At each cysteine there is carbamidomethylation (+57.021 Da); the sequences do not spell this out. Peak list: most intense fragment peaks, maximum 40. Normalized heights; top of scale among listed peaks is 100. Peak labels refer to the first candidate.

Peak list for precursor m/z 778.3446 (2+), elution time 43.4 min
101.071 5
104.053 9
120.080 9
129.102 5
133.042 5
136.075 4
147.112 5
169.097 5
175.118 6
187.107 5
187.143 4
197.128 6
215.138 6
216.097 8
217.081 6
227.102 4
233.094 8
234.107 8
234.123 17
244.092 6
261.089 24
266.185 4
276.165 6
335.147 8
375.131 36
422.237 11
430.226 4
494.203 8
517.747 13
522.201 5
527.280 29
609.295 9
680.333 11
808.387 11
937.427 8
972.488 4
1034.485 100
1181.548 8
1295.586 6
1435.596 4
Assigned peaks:
mz,ion
175.118,y1 +R
276.165,y2 +T
609.295,y5 +GFE
680.333,y6 +A
808.387,y7 +Q
937.427,y8 +E
1034.485,y9 +P
517.747,y9 2+
1181.548,y10 +F
1295.586,y11 +N
261.089,b2 +ME
375.131,b3 +N
522.201,b4 +F
233.094,a2
494.203,a4
216.097,internal EN-CO
227.102,internal PE
244.092,internal EN
101.071,imm Q
104.053,imm M
120.080,imm F
Sequences that fit: {"MENFPEQAGFETR": "very high, 99%"}
Precursor error: -1.7 ppm; Matched intensity: 68%; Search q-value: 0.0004; Observed mass: 1554.675 Da; Peptide ends: one end was not made by the enzyme; Order not shown by the fragments: M1-E2, G9-E11

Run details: The sample analysed here came from Actinia fragacea. Experimental condition: extract: SDT buffer protein extract, trypsin digest. Proteins were proteolysed with trypsin. The mass spectrometer was Q Exactive HF.